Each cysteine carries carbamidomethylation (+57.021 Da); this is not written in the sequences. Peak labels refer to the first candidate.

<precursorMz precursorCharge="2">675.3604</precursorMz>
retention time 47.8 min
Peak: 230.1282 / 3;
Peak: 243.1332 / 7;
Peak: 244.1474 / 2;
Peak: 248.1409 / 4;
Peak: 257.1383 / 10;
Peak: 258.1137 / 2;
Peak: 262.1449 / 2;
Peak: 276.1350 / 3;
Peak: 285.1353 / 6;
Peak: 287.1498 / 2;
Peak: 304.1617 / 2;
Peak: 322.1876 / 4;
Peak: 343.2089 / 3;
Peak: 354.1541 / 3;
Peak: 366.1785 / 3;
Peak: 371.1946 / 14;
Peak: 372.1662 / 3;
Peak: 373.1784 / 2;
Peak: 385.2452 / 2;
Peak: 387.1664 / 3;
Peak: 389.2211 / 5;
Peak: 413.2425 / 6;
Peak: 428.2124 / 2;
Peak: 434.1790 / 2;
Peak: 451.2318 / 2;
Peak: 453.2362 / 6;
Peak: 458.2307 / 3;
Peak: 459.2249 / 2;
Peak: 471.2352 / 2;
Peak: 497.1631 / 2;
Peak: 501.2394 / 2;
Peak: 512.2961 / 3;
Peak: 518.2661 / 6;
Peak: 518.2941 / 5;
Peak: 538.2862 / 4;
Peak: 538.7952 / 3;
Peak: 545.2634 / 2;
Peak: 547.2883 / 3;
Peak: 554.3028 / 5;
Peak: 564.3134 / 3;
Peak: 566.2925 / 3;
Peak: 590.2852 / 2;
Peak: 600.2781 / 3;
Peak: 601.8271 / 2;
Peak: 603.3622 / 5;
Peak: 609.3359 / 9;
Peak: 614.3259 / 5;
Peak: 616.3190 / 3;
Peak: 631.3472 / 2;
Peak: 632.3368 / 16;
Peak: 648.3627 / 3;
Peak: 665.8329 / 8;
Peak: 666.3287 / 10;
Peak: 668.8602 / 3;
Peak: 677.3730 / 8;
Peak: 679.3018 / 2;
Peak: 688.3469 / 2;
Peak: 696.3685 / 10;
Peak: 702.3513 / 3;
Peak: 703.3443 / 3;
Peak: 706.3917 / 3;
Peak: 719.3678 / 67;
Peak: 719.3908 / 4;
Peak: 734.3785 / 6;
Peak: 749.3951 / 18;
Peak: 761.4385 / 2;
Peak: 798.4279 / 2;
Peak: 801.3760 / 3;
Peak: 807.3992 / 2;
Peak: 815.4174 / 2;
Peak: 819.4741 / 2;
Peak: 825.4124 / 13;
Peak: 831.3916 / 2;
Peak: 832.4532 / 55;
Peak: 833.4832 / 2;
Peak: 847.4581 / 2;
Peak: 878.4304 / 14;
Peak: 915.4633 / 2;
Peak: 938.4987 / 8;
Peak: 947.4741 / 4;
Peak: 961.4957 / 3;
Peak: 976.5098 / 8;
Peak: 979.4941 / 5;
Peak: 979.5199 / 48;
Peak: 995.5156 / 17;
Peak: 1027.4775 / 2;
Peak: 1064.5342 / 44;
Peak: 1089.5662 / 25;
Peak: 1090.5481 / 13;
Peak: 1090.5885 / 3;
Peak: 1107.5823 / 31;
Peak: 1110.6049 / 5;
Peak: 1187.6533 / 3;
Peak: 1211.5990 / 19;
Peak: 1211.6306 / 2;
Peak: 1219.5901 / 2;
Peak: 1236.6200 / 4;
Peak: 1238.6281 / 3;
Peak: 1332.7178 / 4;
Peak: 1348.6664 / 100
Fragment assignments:
304.1617 y2
518.2941 y4
632.3368 y5
719.3678 y6
832.4532 y7
979.5199 y8
1107.5823 y9
1236.6200 y10
243.1332 b2
371.1946 b3
518.2661 b4
631.3472 b5
702.3513 y6-NH3
815.4174 y7-NH3
1089.5662 y9-H2O
1090.5481 y9-NH3
1219.5901 y10-NH3
501.2394 b4-NH3
614.3259 b5-NH3
915.4633 b8-H2O
389.2211 internal QFL
Best hit: IEQFLSNTIER (0.99)
PTMs: none
Chemical formula: C59H96N16O20
Explained intensity: 39%
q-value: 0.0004
Precursor neutral mass: 1348.706 Da

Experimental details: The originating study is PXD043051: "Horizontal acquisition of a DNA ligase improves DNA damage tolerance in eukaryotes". Species: Adineta vaga. Sample conditions: material: whole animal soluble protein extract. The enzyme used for digestion was trypsin. Acquisition instrument: timsTOF Pro.